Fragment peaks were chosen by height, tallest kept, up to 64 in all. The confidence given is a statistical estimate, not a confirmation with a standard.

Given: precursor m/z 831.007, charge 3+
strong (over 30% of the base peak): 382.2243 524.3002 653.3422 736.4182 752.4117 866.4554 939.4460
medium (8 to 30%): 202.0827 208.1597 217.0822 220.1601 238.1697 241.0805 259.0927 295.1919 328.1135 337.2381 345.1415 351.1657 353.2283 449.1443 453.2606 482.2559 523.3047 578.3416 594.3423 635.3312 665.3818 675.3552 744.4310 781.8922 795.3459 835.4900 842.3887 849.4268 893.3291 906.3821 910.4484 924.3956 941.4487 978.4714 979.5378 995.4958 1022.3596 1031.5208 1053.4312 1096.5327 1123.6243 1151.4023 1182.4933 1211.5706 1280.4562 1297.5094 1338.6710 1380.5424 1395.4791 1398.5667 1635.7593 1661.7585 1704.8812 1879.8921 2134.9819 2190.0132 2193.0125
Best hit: SK(+4)FDS(ph)DEEEEDTENVEAASSGK(+4) (0.99)
Modifications: a SILAC label on K2, phosphorylation on S5 and a SILAC label on K22 | Formula: C96H140[2H]8N25O50P | Calculated mass: 2490.0047 Da | Explained intensity: 55% | Cleavages seen: 16 of 21 | Organism: Homo sapiens | Neutral mass: 2489.999 Da | Order not fixed by the main ion series: S1-K2, F3-D4, S5-E7, G21-K22
Peak labels: y2 at 208.16, internal-DT at 217.08, b2 at 220.16, internal-EE-H2O at 241.08, internal-EE at 259.09, y3 at 295.19, internal-TEN at 345.14, y4 at 382.22, y5 at 453.26, b4 at 482.26, y6 at 524.30, y7-H2O at 635.33, y7 at 653.34, y8 at 752.41, b7-H3PO4 at 795.35, y9-NH3 at 849.43, y9 at 866.46, b7 at 893.33, b8-H3PO4 at 924.40, y10-NH3 at 978.47, y10 at 995.50, b8 at 1022.36, b9-H3PO4 at 1053.43, y11 at 1096.53, b9 at 1151.40, y12 at 1211.57, b10 at 1280.46, b11-H3PO4 at 1297.51, b11 at 1395.48

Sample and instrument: organism=Homo sapiens. Digestion of the proteins employed trypsin. Analysis was carried out on Q Exactive HF-X. Note that fragments of known charge are reported as if singly charged.